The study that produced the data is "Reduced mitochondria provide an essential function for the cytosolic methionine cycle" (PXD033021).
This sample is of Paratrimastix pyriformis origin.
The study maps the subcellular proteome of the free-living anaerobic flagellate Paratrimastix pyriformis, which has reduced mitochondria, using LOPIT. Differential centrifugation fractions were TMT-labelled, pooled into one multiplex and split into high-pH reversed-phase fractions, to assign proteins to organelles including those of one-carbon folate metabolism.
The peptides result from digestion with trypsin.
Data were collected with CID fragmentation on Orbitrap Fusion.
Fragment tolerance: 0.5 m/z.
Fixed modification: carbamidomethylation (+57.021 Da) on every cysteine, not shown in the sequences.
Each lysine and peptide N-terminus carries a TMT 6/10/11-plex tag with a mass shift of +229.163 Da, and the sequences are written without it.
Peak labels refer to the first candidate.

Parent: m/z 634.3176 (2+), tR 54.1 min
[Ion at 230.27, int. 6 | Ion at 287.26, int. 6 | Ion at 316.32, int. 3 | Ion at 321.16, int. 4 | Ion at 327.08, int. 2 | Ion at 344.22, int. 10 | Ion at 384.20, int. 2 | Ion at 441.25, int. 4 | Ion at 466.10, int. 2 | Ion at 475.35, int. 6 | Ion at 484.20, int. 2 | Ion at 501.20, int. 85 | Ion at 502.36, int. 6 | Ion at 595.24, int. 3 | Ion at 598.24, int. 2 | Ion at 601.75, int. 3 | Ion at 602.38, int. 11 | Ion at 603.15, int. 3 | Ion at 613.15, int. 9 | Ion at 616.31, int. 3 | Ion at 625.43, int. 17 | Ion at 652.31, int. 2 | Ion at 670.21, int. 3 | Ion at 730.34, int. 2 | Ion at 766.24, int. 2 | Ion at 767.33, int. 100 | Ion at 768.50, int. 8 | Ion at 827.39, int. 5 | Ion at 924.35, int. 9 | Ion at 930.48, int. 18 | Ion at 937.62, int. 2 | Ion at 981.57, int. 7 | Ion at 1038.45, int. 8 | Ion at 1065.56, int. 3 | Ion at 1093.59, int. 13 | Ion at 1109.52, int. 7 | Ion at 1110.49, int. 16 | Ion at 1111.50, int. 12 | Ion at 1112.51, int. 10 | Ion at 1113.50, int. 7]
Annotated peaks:
y3 +YYR 501.20
y4 +D 616.31
y6 +GG 730.34
y7 +P 827.39
y8 +P 924.35
y9 +G 981.57
b1 +G 287.26
b2 +G 344.22
b3 +P 441.25
b5 +PG 595.24
b6 +G 652.31
b7 +D 767.33
b8 +Y 930.48
b9 +Y 1093.59
y2-NH3 321.16
y3-NH3 484.20
y4-H2O 598.24
a2 316.32
a9 1065.56
p-H2O²⁺ 625.43
y3 isotope 502.36
b7 isotope 768.50
ID: GGPPGGDYYR
Conf.: almost certain, 99%
Mods: only the fixed ones | Cleavages seen: 9 of 9 | From protein: Branchpoint-bridging protein (PAPYR_5685, A0ABQ8UJA9) | Protein positions: 453-462 | Protein's organism: Paratrimastix pyriformis